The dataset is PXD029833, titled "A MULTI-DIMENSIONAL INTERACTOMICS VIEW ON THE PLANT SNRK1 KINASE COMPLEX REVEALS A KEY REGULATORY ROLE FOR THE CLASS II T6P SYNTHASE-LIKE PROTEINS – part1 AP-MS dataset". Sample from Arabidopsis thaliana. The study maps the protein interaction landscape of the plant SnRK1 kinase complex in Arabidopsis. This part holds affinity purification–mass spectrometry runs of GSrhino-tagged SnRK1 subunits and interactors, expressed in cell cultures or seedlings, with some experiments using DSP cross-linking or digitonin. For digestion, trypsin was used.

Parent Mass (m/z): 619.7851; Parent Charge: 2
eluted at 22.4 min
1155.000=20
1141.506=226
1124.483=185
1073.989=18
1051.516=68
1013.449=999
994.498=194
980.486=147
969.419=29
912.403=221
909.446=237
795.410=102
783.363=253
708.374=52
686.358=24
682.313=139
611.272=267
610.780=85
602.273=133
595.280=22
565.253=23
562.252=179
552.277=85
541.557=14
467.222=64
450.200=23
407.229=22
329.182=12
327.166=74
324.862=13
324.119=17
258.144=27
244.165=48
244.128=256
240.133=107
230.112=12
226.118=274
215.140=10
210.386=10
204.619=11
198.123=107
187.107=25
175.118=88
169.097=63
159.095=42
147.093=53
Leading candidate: PQTETSQYER (almost certain)
Mods: none | Elemental formula: C51H79N15O21 | Theoretical neutral mass: 1237.5575 Da | Precursor mass error: -1.5 ppm | Backbone bonds with an ion: 8 of 9 | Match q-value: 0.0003 | Neutral mass: 1237.556 Da
Annotated peaks:
1155.000=20 = unknown
1141.506=226 = y9
1124.483=185 = y9-17
1073.989=18 = unknown
1051.516=68 = unknown
1013.449=999 = y8
994.498=194 = unknown
980.486=147 = unknown
969.419=29 = unknown
912.403=221 = y7
909.446=237 = unknown
795.410=102 = unknown
783.363=253 = y6
708.374=52 = unknown
686.358=24 = unknown
682.313=139 = y5
611.272=267 = p-17(2+)
610.780=85 = p-18(2+)
602.273=133 = unknown
595.280=22 = y4
565.253=23 = unknown
562.252=179 = y9-18(2+)
552.277=85 = unknown
541.557=14 = unknown
467.222=64 = y3
450.200=23 = y3-17
407.229=22 = unknown
329.182=12 = unknown
327.166=74 = b3
324.862=13 = unknown
324.119=17 = unknown
258.144=27 = unknown
244.165=48 = unknown
244.128=256 = unknown
240.133=107 = unknown
230.112=12 = internal QT
226.118=274 = b2
215.140=10 = unknown
210.386=10 = unknown
204.619=11 = unknown
198.123=107 = a2
187.107=25 = unknown
175.118=88 = y1
169.097=63 = unknown
159.095=42 = unknown
147.093=53 = unknown